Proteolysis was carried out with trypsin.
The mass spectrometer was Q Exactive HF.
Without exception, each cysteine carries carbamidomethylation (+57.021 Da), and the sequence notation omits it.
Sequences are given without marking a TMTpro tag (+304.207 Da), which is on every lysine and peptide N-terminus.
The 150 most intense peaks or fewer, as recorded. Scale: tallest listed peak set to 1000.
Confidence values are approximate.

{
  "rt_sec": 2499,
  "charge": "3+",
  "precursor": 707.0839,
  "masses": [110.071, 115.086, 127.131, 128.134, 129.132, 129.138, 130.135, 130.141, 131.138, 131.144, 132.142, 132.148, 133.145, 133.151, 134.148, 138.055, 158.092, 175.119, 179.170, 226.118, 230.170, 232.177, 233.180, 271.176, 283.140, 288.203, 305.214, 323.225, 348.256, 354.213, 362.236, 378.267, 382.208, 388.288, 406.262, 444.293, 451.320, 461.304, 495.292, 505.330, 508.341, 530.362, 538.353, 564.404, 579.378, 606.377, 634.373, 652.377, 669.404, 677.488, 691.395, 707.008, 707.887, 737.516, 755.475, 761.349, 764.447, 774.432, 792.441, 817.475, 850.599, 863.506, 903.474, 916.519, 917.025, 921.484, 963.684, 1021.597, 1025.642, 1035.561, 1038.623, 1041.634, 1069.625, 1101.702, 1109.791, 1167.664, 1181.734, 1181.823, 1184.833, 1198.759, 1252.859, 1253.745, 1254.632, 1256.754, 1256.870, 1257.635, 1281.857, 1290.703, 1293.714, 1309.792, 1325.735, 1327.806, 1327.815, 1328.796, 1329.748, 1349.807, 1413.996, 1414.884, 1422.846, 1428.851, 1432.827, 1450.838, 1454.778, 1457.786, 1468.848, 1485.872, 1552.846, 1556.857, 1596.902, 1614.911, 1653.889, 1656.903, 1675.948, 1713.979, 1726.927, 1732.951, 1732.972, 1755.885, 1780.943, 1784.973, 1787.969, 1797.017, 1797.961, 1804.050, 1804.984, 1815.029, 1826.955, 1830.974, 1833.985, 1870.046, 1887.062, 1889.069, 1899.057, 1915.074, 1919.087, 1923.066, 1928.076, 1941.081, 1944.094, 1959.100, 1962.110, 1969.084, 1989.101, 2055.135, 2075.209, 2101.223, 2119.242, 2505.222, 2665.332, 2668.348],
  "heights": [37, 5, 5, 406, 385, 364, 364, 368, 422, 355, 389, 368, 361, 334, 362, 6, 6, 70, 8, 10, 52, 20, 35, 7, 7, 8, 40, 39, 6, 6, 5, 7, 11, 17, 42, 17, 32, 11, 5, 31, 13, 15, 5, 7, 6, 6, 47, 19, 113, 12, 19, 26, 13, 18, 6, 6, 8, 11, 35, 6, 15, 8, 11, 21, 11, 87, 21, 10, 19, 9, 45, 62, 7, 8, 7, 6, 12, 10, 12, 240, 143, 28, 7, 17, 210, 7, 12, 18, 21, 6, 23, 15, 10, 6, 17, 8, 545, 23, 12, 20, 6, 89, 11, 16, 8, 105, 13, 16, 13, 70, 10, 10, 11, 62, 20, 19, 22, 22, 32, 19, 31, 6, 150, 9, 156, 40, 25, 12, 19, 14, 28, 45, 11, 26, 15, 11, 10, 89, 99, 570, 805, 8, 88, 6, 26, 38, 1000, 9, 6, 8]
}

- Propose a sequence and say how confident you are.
  #1 TVEGTEPKPQGVIR | 0.99

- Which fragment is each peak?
  2119.242: p, 131.138: reporter ion, 128.134: reporter ion, 132.142: reporter ion, 129.132: reporter ion, 130.141: reporter ion, 132.148: reporter ion, 130.135: reporter ion, 129.138: reporter ion, 134.148: reporter ion, 133.145: reporter ion, 131.144: reporter ion, 133.151: reporter ion, 1198.759: y8, 669.404: y6, 1485.872: y11, 1450.838: b8, 921.484: b6, 175.119: y1, 1614.911: y12, 1713.979: y13, 634.373: b3, 406.262: b1, 1815.029: b12-17, 305.214: whole tag, 792.441: b5, 505.330: b2, 1732.972: b11, 916.519: b12^2, 1428.851: y10, 691.395: b4, 652.377: y6-17, 444.293: y4, 1327.806: y9, 1596.902: y12-18, 1181.734: y8-17, 1422.846: a8, 903.474: b6-18, 774.432: b5-18, 917.025: b12^2+i, 1675.948: b10, 764.447: a5, 1468.848: y11-17, 288.203: y2, 1101.702: y7, 378.267: a1, 271.176: y2-17, 1309.792: y9-18, 1432.827: b8-18, 606.377: a3, 158.092: y1-17, 127.131: reporter ion

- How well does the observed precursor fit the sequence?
  The calculated m/z comes out at 707.0837, for an error of +0.2 ppm.

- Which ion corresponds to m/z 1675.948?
  m/z 1675.948 is b10: the first 10 residues (TVEGTEPKPQ), charge 1+.

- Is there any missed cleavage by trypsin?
  None were missed.